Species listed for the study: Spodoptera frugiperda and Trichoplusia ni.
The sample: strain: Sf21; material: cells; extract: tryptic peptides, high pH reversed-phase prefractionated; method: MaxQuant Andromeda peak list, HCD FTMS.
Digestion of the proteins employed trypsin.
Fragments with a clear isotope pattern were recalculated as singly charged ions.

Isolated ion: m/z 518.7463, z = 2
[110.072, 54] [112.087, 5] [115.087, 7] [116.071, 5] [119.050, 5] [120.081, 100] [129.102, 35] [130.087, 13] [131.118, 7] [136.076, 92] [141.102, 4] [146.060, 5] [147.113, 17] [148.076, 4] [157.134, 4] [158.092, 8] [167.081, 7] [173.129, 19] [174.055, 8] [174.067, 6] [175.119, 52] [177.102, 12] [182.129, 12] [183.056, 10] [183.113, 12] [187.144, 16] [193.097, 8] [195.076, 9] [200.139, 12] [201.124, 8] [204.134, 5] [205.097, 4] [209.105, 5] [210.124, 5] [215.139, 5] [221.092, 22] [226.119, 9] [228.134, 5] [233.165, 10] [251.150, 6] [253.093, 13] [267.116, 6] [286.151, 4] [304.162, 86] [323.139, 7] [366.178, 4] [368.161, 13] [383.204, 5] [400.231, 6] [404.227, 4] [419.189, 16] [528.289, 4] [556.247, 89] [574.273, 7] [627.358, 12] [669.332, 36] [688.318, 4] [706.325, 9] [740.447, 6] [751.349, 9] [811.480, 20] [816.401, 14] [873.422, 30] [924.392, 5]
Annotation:
y1	175.12
y2	304.16
y3	419.19
y4	556.25
y5	669.33
y6	816.40
y7	873.42
b2	221.09
b3	368.16
y1-NH3	158.09
y2-H2O	286.15
a2	193.10
GF-CO internal	177.10
GF internal	205.10
IH internal	251.15
HD internal	253.09
IHD internal	366.18
Imm-H	110.07
Imm-R-NH3	112.09
Imm-F	120.08
Imm-Y	136.08
Top candidate: YGFIHDER (99%)
Modifications: none | Chemical formula: C47H65N13O14 | Mass error: +0.6 ppm | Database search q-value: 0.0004 | Observed mass: 1035.478 Da